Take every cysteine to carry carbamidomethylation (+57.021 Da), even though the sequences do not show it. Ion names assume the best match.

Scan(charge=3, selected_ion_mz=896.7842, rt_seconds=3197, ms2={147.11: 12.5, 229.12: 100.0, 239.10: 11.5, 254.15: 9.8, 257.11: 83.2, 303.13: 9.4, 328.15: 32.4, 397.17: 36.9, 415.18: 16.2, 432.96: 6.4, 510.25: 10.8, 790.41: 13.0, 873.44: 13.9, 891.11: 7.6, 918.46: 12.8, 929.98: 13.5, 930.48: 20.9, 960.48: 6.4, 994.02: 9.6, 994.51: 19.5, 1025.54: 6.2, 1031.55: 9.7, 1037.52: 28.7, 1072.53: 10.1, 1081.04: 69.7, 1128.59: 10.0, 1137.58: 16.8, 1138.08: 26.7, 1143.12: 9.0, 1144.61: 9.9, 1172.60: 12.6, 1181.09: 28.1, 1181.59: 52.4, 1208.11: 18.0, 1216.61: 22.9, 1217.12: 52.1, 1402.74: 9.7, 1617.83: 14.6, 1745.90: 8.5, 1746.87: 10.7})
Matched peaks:
ion	m/z
a2	229.12
b2	257.11
y18(2+)	1081.04
y20(2+) iso1	1181.59
y21(2+) iso1	1217.12
b4-H2O	397.17
b3	328.15
y17(2+)	1037.52
y20(2+)	1181.09
y19(2+) iso1	1138.08
y21(2+)	1216.61
y15(2+) iso1	930.48
y21-NH3(2+)	1208.11
y19(2+)	1137.58
b4	415.18
y13	1617.83
y14(2+)	873.44
y15(2+)	929.98
y6	790.41
y7	918.46
y20-NH3(2+)	1172.60
y1	147.11
b2-H2O	239.10
b5-H2O	510.25
y18-NH3(2+)	1072.53
y19-H2O(2+)	1128.59
y9	1144.61
y8	1031.55
y16(2+)	994.02
int SSQ	303.13
y14	1745.90
parent-NH3(3+)	891.11
Call: [+42.0106]-DVASLSSQLQDTQELLQEETRQK
Estimated confidence: secure, 99%
Chemical formula: C111H186N32O45; Precursor error: +2.2 ppm; Share of listed intensity explained: 91%; Backbone bonds with an ion: 14 of 22; Source protein: Myosin-11 (MYH11, P35749); Residues the ladder does not order: D1-V2, D11-E14, E18-Q22

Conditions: The analysed material came from Homo sapiens. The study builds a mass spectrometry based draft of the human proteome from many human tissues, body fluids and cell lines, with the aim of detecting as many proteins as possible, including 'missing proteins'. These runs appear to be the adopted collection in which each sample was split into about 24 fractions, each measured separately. The protease here was trypsin. Precursor fragmentation: HCD.